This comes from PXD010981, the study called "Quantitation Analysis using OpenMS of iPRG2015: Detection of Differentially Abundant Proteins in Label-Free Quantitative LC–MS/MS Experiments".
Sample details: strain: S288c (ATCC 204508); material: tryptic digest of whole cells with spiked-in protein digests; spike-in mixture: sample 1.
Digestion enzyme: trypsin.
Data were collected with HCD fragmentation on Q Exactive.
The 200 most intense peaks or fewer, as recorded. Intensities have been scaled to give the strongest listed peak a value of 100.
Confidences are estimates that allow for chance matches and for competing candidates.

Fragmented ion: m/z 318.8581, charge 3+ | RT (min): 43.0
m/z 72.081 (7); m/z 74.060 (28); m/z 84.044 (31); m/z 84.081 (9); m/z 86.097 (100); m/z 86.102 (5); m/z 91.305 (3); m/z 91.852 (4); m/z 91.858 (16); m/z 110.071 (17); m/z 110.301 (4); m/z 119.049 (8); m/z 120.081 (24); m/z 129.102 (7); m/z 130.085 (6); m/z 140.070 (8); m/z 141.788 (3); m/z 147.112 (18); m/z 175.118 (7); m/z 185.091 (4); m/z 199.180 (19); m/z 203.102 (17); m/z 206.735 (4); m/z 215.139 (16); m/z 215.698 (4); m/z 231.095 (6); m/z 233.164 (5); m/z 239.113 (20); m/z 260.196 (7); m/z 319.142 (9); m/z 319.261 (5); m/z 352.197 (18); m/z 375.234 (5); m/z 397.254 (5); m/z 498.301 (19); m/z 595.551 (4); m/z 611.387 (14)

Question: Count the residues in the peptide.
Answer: Peptide length = 8 residues.

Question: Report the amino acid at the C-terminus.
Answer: Lysine (K)

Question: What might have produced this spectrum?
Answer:
- TELITHLK | near certain

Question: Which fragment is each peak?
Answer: [(86.097, "immonium L/I"), (84.044, "immonium E-H2O"), (74.060, "y(1)^2"), (239.113, "internal TH"), (498.301, "y(4)"), (147.112, "y(1)"), (352.197, "internal ITH"), (110.071, "immonium H"), (203.102, "a(2)"), (215.139, "internal IT"), (611.387, "y(5)"), (84.081, "immonium K-NH3"), (129.102, "y(1)-H2O"), (260.196, "y(2)"), (231.095, "b(2)"), (130.085, "y(1)-NH3"), (397.254, "y(3)")]

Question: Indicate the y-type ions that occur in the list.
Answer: y1, y2, y3, y4 and y5.

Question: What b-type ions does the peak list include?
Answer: b2.

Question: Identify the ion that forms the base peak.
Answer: m/z 86.097 = immonium L/I; the immonium ion of leucine or isoleucine.